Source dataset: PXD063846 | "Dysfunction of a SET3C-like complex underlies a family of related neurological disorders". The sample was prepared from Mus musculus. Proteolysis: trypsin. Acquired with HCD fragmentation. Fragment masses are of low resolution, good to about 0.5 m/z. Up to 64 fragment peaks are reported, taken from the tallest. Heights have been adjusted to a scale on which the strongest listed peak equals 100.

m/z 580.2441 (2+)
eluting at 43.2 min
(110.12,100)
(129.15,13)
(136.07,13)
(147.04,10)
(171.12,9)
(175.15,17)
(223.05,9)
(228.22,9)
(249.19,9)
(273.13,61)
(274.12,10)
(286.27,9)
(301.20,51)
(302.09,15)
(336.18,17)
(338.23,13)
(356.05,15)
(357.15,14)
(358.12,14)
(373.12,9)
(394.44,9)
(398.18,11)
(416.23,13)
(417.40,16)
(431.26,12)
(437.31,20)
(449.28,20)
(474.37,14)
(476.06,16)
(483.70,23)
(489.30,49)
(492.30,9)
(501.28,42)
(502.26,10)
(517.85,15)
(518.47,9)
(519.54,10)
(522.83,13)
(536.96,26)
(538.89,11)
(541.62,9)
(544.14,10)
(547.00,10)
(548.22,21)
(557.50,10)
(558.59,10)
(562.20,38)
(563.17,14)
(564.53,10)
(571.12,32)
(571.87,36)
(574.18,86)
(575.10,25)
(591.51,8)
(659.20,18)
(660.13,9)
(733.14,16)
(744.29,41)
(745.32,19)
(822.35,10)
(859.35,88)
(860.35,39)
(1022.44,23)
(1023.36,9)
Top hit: HYDQDYYR [0.99]
Formula: C52H66N14O17
Calculated mass: 1158.4730 Da
Precursor error: +0.5 ppm
Bonds covered: 7 of 7
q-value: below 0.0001
From protein: Msx2-interacting protein (Spen, Q62504)
Position in protein: 164-171
Labelled peaks:
859.35,y6
273.13,a2
301.20,b2
501.28,y3
744.29,y5
860.35,y6 M+1
571.12,prec-H2O^2
1022.44,y7
745.32,y5 M+1
659.20,b5
175.15,y1
136.07,immonium Y
416.23,b3
338.23,y2
398.18,b3-H2O
822.35,b6
544.14,b4
502.26,y3 M+1
1023.36,y7 M+1
660.13,b5 M+1